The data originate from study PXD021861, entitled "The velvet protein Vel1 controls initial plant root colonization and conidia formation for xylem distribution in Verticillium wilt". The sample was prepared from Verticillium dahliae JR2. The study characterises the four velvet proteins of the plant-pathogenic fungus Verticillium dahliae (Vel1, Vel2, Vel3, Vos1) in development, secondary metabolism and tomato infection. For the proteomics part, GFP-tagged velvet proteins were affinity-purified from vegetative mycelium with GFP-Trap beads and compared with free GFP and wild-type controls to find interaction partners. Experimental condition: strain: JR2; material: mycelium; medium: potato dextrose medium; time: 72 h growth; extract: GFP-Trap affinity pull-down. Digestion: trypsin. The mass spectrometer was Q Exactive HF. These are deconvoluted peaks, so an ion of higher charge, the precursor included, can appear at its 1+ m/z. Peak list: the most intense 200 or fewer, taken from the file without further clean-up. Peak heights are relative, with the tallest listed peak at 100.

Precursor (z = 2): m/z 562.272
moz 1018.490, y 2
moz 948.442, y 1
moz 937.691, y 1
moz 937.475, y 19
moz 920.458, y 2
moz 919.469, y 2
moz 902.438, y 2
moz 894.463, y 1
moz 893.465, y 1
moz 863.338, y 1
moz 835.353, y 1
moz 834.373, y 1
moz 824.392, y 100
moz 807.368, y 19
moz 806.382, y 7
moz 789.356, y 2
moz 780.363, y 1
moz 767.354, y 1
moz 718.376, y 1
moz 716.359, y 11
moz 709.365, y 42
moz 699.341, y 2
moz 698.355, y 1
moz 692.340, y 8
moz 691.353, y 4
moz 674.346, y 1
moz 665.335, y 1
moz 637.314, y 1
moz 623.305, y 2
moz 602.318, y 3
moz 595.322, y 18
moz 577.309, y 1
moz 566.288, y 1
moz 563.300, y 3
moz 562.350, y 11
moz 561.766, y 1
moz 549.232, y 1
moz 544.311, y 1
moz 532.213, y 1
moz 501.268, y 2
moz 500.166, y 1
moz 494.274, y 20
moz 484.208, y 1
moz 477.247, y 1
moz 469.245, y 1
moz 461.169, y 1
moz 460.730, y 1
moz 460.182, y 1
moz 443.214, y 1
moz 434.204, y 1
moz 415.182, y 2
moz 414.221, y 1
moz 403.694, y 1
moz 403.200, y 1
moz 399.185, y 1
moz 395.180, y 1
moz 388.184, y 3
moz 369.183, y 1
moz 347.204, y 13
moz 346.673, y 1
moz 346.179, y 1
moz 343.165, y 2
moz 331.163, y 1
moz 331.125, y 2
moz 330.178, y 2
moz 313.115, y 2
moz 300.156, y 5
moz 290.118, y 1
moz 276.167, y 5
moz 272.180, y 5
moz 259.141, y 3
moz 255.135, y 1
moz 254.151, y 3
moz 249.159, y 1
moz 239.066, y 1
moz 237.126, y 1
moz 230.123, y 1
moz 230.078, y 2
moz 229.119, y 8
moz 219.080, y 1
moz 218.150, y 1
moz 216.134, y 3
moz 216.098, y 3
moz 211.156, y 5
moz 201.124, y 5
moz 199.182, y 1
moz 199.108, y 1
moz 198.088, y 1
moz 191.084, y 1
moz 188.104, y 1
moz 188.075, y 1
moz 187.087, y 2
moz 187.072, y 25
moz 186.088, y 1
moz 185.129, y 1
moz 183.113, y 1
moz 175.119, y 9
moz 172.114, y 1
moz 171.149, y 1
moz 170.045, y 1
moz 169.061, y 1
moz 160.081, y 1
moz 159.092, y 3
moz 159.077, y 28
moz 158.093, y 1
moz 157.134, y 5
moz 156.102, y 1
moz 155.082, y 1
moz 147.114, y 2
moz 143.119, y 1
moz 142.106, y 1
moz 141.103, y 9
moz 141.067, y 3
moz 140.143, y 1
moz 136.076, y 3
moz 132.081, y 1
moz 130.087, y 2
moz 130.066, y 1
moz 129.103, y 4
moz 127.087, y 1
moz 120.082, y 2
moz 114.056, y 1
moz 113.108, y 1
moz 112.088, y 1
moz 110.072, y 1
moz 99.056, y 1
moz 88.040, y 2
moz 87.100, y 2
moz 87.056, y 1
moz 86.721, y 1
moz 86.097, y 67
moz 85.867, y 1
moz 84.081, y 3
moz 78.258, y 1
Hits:
#1 DAIDNTFATR (prob. 99%)
Modified residues: none | Chemical formula: C47H74N14O18 | Calculated monoisotopic mass: 1122.5306 Da | Share of listed intensity explained: 78% | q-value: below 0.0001 | Measured neutral mass: 1122.529 Da
Peak assignments: 86.097 -> imm. L/I, 87.056 -> imm. N, 87.100 -> imm. L/I M+1, 88.040 -> a1, 112.088 -> imm. R-NH3, 120.082 -> imm. F, 157.134 -> int. AI-CO, 158.093 -> y1-NH3, 159.077 -> a2, 160.081 -> a2 M+1, 169.061 -> b2-H2O, 175.119 -> y1, 185.129 -> int. AI, 187.072 -> b2, 188.075 -> b2 M+1, 188.104 -> int. NT-CO, 198.088 -> int. NT-H2O, 201.124 -> int. ID-CO, 216.098 -> int. NT, 229.119 -> int. ID, 230.078 -> int. DN, 230.123 -> int. ID M+1, 259.141 -> y2-NH3, 276.167 -> y2, 300.156 -> b3, 313.115 -> int. DNT-H2O, 330.178 -> y3-NH3, 331.125 -> int. DNT, 343.165 -> int. IDN, 346.179 -> y6-H2O(2+), 346.673 -> y6-NH3(2+), 347.204 -> y3, 403.694 -> y7-H2O(2+), 415.182 -> b4, 434.204 -> int. NTFA, 460.730 -> y8-NH3(2+), 469.245 -> y8(2+), 477.247 -> y4-NH3, 494.274 -> y4, 577.309 -> y5-H2O, 595.322 -> y5, 691.353 -> y6-H2O, 692.340 -> y6-NH3, 709.365 -> y6, 806.382 -> y7-H2O, 807.368 -> y7-NH3, 824.392 -> y7, 919.469 -> y8-H2O, 920.458 -> y8-NH3, 937.475 -> y8